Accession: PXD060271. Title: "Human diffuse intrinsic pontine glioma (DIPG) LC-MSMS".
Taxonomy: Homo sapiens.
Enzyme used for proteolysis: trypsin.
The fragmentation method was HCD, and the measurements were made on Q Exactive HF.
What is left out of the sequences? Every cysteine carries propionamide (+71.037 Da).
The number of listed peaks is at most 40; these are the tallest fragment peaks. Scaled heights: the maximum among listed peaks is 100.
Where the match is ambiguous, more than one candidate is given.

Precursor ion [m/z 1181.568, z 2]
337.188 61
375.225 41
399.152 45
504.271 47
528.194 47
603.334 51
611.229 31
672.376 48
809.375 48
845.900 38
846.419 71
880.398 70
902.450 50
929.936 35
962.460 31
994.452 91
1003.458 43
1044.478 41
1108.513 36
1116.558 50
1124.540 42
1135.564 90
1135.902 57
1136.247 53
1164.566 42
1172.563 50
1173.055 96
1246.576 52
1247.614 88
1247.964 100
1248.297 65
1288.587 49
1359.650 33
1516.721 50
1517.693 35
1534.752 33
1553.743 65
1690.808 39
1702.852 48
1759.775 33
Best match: DLSQDIHGHLGDIDQDVEVEK
Confidence: 99%
Other candidates: none found
Mods: none; Elemental formula: C99H156N28O39; Matched intensity: 54%; Bond coverage: 11 of 20; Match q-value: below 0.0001; Protein match: Fanconi anemia group I protein (FANCI, Q9NVI1)
Explained peaks:
337.188 61 unassigned
375.225 41 y3
399.152 45 unassigned
504.271 47 y4
528.194 47 unassigned
603.334 51 y5
611.229 31 unassigned
672.376 48 unassigned
809.375 48 b7
845.900 38 y15^2
846.419 71 y7
880.398 70 b16^2
902.450 50 y16^2
929.936 35 b17^2
962.460 31 unassigned
994.452 91 b18^2
1003.458 43 b9
1044.478 41 unassigned
1108.513 36 b20^2
1116.558 50 b10
1124.540 42 unassigned
1135.564 90 unassigned
1135.902 57 unassigned
1136.247 53 unassigned
1164.566 42 unassigned
1172.563 50 parent-18^2
1173.055 96 parent-17^2
1246.576 52 y11
1247.614 88 unassigned
1247.964 100 unassigned
1248.297 65 unassigned
1288.587 49 b12
1359.650 33 y12
1516.721 50 b14
1517.693 35 unassigned
1534.752 33 unassigned
1553.743 65 y14
1690.808 39 y15
1702.852 48 unassigned
1759.775 33 b16